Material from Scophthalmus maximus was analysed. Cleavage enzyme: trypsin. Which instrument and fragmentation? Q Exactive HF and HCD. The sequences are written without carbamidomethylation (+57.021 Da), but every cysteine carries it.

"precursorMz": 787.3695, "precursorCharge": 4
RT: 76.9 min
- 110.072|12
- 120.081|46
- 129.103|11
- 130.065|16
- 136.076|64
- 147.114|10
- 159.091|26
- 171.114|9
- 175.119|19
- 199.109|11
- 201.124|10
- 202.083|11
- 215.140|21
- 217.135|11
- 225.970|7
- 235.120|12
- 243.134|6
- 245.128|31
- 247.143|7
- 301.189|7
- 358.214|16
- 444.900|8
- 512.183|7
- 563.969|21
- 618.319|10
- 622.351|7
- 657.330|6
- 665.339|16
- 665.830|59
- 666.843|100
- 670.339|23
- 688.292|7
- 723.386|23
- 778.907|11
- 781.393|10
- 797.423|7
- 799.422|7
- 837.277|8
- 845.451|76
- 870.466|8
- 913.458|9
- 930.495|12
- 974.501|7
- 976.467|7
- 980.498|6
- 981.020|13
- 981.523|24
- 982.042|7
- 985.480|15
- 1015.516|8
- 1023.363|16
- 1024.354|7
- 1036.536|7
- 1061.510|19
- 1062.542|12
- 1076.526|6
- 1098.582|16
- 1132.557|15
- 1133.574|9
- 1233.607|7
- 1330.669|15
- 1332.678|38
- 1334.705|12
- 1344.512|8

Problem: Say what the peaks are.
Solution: 175.119 [y1], 670.339 [y5], 870.466 [y7], 985.480 [y8], 1098.582 [y9], 618.319 [y10++], 1332.678 [y11], 666.843 [y11++], 444.900 [y11+++], 723.386 [y12++], 845.451 [y14++], 563.969 [y14+++], 930.495 [y16++], 981.020 [y17++], 1062.542 [y18++], 837.277 [b7], 1023.363 [b8], 1344.512 [b11], 199.109 [a2], 171.114 [internal GL], 201.124 [internal SL], 217.135 [internal PF-CO], 235.120 [internal PH], 245.128 [internal PF], 358.214 [internal LPF], 110.072 [immonium H], 120.081 [immonium F], 136.076 [immonium Y], 159.091 [immonium W], 981.523 [y17++ isotope]

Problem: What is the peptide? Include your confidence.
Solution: EPTDM[Oxidation]CSWYTGLPFIPHLDSLPHFNR [firm, 99%]

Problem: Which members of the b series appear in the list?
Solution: b7, b8 and b11.

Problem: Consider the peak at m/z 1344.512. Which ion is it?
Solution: The signal at m/z 1344.512 corresponds to b11, namely the first 11 residues (EPTDMCSWYTG), charge 1+.

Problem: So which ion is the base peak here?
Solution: m/z 666.843: y11++, the last 11 residues (PHLDSLPHFNR), charge 2+.

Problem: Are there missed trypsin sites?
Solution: Missed sites: 0.